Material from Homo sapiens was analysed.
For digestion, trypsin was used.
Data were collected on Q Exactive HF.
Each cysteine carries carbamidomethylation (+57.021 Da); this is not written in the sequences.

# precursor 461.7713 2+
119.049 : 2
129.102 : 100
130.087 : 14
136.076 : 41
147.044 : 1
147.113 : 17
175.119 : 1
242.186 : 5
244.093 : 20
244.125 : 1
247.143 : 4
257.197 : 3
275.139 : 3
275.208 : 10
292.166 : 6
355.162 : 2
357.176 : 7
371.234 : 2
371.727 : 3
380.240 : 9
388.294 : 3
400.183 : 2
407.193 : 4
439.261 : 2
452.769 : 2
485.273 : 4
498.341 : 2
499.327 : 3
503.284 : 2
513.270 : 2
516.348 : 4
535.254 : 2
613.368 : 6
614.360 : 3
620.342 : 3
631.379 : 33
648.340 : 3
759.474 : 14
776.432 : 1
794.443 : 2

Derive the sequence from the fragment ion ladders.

With m/z 461.7713 and charge 2+, the precursor has a neutral mass of 921.528 Da.

With water plus a proton (19.018) as the starting point, the y ladder from the C-terminus reads:
y1 147.113: +128.095 = K
y2 275.208: +128.095 = K
y3 388.294: +113.086 = L/I
y4 516.348: +128.054 = Q
y5 631.379: +115.031 = D
y6 759.474: +128.095 = K
Delta (MH+ - last y): 163.06 = Y

b series (read from the N-terminus; start 1.007, a proton):
b2 292.166: +291.159 = a gap (could be K + Y, in either order)
b3 407.193: +115.027 = D
b4 535.254: +128.061 = Q
b5 648.340: +113.086 = L/I
b6 776.432: +128.092 = K
Mass difference, last b ion to MH+ minus H2O: 128.09 = K

YKDQIKK, calculated mass 921.528 Da, is the peptide that was matched. The mass differences alone cannot distinguish L from I.

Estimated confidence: 99%
Annotated peaks:
129.10: y1-H2O
130.09: y1-NH3
136.08: imm(Y)
147.11: y1
242.19: int(IK)
244.09: int(DQ)
257.20: y2-H2O
275.14: b2-NH3
275.21: y2
292.17: b2
357.18: int(DQI)
371.23: y6-H2O(2+)
371.73: y6-NH3(2+)
380.24: y6(2+)
388.29: y3
407.19: b3
452.77: p-H2O(2+)
485.27: int(KDQI)
498.34: y4-H2O
499.33: y4-NH3
516.35: y4
535.25: b4
613.37: y5-H2O
620.34: a5
631.38: y5
648.34: b5
759.47: y6
776.43: b6